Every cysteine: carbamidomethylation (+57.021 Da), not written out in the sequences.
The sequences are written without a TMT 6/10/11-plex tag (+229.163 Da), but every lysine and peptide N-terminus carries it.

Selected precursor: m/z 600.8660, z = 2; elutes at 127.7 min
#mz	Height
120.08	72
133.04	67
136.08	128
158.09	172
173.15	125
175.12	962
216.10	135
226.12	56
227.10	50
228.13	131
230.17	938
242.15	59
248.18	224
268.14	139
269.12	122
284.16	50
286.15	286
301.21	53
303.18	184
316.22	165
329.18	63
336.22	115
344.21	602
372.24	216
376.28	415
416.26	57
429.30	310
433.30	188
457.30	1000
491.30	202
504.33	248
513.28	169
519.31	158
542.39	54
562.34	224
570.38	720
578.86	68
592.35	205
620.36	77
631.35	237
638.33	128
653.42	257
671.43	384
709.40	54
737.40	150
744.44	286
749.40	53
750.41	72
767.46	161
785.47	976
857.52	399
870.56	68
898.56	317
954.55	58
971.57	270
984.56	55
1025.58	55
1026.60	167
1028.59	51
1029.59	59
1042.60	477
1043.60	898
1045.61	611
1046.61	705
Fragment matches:
y1-NH3+ 158.09
y1+ 175.12
int(TN) 216.10
int(NL) 228.13
intact tag 230.17
int(LQ) 242.15
y2-NH3+ 286.15
y2+ 303.18
a1+ 316.22
int(ITN) 329.18
b1+ 344.21
y3+ 416.26
a2+ 429.30
b2+ 457.30
y4-NH3+ 513.28
a3+ 542.39
b3+ 570.38
prec-NH3++ 592.35
y5+ 631.35
b4-H2O+ 653.42
b4+ 671.43
y6+ 744.44
b5-H2O+ 767.46
b5+ 785.47
y7+ 857.52
a6+ 870.56
b6+ 898.56
Possible identities:
* NLITNLQR, secure
PTMs: only the fixed ones
Chemical formula: C49[13C]4H94N15[15N]O15
Share of listed intensity explained: 58%
Cleavages seen: 7 of 7
Organism: Homo sapiens
Order taken from the database: none

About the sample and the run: Origin (species): Homo sapiens. Experimental condition: material: lung tissue; clinical group: never-smoker lung adenocarcinoma without EGFR or ALK alteration; extract: tryptic peptides, high-pH reversed-phase fraction, global proteome; fraction: 15. The digesting enzyme was trypsin. These are HCD spectra acquired on Q Exactive.